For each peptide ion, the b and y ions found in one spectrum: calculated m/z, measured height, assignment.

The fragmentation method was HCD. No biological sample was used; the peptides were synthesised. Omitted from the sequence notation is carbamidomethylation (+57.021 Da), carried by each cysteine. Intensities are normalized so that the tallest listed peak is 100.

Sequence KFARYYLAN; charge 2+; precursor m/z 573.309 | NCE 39
133.06 100 y(1)
204.10 28 y(2)
276.17 4 b(2)
317.18 2 y(3)
333.69 4 b(5)^2
347.21 2 b(3)
415.22 15 b(6)^2
471.76 7 b(7)^2
503.31 16 b(4)
507.28 3 b(8)^2
666.37 11 b(5)
799.41 3 y(6)
829.44 32 b(6)
870.45 24 y(7)
942.52 25 b(7)
1013.56 12 b(8)
1017.52 29 y(8)

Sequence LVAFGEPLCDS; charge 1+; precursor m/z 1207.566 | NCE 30
213.16 7 b(2)
284.20 9 b(3)
381.11 38 y(3)
494.19 5 y(4)
591.24 100 y(5)
617.33 4 b(6)
714.38 2 b(7)
720.29 3 y(6)
777.31 1 y(7)
827.47 2 b(8)
924.38 3 y(8)
987.50 1 b(9)
995.41 2 y(9)

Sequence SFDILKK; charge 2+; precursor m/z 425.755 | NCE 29
147.11 53 y(1)
235.11 27 b(2)
275.21 25 y(2)
350.13 20 b(3)
382.24 11 y(6)^2
388.29 14 y(3)
501.38 19 y(4)
616.40 100 y(5)
763.47 12 y(6)

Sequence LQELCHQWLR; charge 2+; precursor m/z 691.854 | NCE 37
175.12 60 y(1)
242.15 71 b(2)
288.20 21 y(2)
370.20 16 y(5)^2
371.19 39 b(3)
450.22 14 y(6)^2
474.28 42 y(3)
484.28 3 b(4)
506.76 8 y(7)^2
571.28 3 y(8)^2
602.34 56 y(4)
635.31 2 y(9)^2
739.40 73 y(5)
781.37 2 b(6)
899.43 98 y(6)
909.42 3 b(7)
1012.51 66 y(7)
1141.56 100 y(8)
1269.62 9 y(9)

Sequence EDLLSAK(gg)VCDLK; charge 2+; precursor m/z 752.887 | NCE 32
147.11 9 y(1)
245.08 52 b(2)
260.20 15 y(2)
358.16 40 b(3)
375.22 5 y(3)
471.24 3 b(4)
474.25 3 y(7)^2
517.77 5 y(8)^2
535.25 22 y(4)
558.28 2 b(5)
574.31 4 y(9)^2
629.31 2 b(6)
630.85 2 y(10)^2
634.32 26 y(5)
876.46 23 y(6)
947.50 31 y(7)
1034.53 100 y(8)
1147.61 27 y(9)
1245.58 2 b(10)

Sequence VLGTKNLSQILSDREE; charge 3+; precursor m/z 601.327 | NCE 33
148.06 3 y(1)
213.16 40 b(2)
270.18 4 b(3)
363.73 1 b(7)^2
371.23 2 b(4)
374.68 6 y(6)^2
407.25 3 b(8)^2
433.20 22 y(3)
471.27 6 b(9)^2
499.32 2 b(5)
527.82 2 b(10)^2
548.23 15 y(4)
613.37 4 b(6)
635.26 100 y(5)
716.38 6 y(12)^2
726.45 6 b(7)
748.35 82 y(6)
766.90 2 y(13)^2
795.41 19 y(14)^2
813.48 6 b(8)
851.95 7 y(15)^2
861.43 28 y(7)
941.54 19 b(9)
989.49 8 y(8)
1054.63 4 b(10)
1076.52 10 y(9)
1189.61 4 y(10)
1303.65 6 y(11)